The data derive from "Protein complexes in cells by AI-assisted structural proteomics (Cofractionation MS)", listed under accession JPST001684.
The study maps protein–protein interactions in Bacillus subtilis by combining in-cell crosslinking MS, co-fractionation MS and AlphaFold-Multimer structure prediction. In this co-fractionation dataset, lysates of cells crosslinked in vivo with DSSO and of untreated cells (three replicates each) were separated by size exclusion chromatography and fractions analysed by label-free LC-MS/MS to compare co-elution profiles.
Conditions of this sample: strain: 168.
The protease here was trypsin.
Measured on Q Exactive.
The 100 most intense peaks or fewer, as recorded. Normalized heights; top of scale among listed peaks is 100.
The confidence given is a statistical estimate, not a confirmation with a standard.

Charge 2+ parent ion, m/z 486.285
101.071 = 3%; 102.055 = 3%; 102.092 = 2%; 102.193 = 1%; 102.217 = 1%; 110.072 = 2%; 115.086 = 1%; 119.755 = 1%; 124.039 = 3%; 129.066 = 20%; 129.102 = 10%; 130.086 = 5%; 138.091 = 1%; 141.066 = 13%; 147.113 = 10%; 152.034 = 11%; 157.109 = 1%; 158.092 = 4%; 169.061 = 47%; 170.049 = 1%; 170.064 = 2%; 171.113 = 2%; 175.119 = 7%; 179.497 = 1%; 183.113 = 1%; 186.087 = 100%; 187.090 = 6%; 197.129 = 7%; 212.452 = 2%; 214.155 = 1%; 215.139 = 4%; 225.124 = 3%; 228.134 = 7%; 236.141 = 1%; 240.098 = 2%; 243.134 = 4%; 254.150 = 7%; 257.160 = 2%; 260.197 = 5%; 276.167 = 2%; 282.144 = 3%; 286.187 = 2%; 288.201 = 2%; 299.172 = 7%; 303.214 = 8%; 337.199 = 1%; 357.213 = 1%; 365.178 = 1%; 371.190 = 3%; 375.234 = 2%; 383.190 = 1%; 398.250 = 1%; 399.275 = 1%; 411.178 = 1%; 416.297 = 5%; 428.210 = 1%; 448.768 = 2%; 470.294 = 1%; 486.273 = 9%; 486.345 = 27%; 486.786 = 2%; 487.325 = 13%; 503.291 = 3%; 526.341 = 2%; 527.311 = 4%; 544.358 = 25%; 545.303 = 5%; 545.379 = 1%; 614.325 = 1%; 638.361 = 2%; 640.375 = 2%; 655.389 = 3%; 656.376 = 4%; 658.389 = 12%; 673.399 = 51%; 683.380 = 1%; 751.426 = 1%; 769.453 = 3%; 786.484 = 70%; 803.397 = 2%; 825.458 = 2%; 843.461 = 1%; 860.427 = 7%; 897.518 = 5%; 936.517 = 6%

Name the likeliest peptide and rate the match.
GQLEQLRK (firm, 99%)

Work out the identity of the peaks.
b2: 186.087
y6: 786.484
y5: 673.399
b2-NH3: 169.061
y4: 544.358
y1: 147.113
y1-H2O: 129.102
y2: 303.214
b3: 299.172
b2 iso1: 187.090
y7-NH3: 897.518
y3: 416.297
y1-NH3: 130.086
a2: 158.092
y5-NH3: 656.376
int. LE-CO: 215.139
int. LE: 243.134
b3-NH3: 282.144
y5-H2O: 655.389
y6-NH3: 769.453
int. QLE: 371.190
immonium E: 102.055
immonium Q: 101.071
int. LE-H2O: 225.124
b7: 825.458
y7-H2O++: 448.768
b2-NH3 iso1: 170.064
y2-NH3: 286.187
y3-NH3: 399.275
int. QLR: 398.250
b4: 428.210

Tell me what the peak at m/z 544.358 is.
At m/z 544.358: y4, corresponding to the last 4 residues (QLRK), charge 1+.

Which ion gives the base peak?
mz=186.087; ion=b2; description=the first 2 residues (GQ), charge 1+

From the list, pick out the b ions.
b2, b3, b4 and b7.

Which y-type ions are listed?
y1, y2, y3, y4, y5 and y6.